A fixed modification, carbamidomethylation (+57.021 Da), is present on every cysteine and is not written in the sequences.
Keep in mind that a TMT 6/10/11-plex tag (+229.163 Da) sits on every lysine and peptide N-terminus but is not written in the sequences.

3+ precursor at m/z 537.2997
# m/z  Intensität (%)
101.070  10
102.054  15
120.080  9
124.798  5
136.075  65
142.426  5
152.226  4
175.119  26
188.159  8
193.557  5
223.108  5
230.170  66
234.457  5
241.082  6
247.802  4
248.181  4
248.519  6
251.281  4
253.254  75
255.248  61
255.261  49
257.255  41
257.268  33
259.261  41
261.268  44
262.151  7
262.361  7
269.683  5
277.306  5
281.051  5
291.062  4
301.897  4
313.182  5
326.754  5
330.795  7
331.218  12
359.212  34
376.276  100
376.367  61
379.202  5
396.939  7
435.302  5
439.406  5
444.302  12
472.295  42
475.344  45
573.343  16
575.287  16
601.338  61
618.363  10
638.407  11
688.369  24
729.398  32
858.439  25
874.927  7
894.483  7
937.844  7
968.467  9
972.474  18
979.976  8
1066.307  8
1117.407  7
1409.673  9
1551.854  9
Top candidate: ELEQENYVK, 99%
Modified residues: only the fixed ones
Precursor error: +0.5 ppm
Explained intensity: 45%
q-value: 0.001
Observed mass: 1608.877 Da
Residues the ladder does not order: none
Marked peaks: imm. Q = 101.070; imm. E = 102.054; imm. Y = 136.075; intact tag = 230.170; a1 = 331.218; b1 = 359.212; y1 = 376.276; a2 = 444.302; b2 = 472.295; y2 = 475.344; a3 = 573.343; b3 = 601.338; y3 = 638.407; b4 = 729.398; b5 = 858.439; b6 = 972.474

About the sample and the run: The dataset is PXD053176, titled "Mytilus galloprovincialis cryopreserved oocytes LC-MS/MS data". Taxon: Mytilus galloprovincialis. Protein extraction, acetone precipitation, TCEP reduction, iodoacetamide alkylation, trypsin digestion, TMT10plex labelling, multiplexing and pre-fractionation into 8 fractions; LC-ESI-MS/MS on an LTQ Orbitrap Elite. Enzyme used for proteolysis: trypsin. Analysis was carried out on LTQ Orbitrap Elite.